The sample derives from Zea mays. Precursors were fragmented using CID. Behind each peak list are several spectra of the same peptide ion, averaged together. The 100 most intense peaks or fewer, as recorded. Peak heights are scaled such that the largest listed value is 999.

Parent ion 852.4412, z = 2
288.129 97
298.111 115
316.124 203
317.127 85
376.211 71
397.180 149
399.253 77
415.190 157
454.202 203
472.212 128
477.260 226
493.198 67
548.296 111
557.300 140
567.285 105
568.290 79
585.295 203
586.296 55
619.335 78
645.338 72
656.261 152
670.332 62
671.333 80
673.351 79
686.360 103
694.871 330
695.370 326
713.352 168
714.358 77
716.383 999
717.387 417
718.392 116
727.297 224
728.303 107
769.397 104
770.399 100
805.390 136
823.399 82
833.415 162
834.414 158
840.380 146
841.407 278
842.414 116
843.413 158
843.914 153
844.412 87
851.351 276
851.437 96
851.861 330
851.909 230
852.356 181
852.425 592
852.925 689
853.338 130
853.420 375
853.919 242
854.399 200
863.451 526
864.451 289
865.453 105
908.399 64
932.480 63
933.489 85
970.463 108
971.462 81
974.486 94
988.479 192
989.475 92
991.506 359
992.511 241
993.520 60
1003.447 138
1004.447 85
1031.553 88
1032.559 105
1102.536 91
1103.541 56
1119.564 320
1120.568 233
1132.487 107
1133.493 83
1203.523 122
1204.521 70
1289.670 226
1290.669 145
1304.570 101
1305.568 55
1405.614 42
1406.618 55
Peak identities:
- a2, 288.129
- b2-H2O, 298.111
- b2, 316.124
- b2 isotope, 317.127
- y3, 376.211
- b3-H2O, 397.180
- b3, 415.190
- b4-H2O, 454.202
- b4, 472.212
- y4, 477.260
- y5, 548.296
- a5, 557.300
- b5-H2O, 567.285
- b5-H2O isotope, 568.290
- b5, 585.295
- b5 isotope, 586.296
- y6, 619.335
- y12²⁺, 645.338
- y13-NH3²⁺, 686.360
- y13²⁺, 694.871
- y13²⁺ isotope, 695.370
- b6, 713.352
- b6 isotope, 714.358
- y7, 716.383
- y7 isotope, 717.387
- y7 2nd isotope, 718.392
- b7-H2O, 823.399
- b7, 841.407
- b7 isotope, 842.414
- prec²⁺, 852.425
- prec²⁺ isotope, 852.925
- prec²⁺ 2nd isotope, 853.420
- prec²⁺ 3rd isotope, 853.919
- y8, 863.451
- y8 isotope, 864.451
- y8 2nd isotope, 865.453
- b8-H2O, 970.463
- b8-H2O isotope, 971.462
- y9-NH3, 974.486
- b8, 988.479
- b8 isotope, 989.475
- y9, 991.506
- y9 isotope, 992.511
- y9 2nd isotope, 993.520
- y10-NH3, 1102.536
- y10-NH3 isotope, 1103.541
- y10, 1119.564
- y10 isotope, 1120.568
- y12, 1289.670
- y12 isotope, 1290.669
Sequence: EWVGLQQFPAATQTK (high)
Order taken from the database: E1-W2, Q13-K15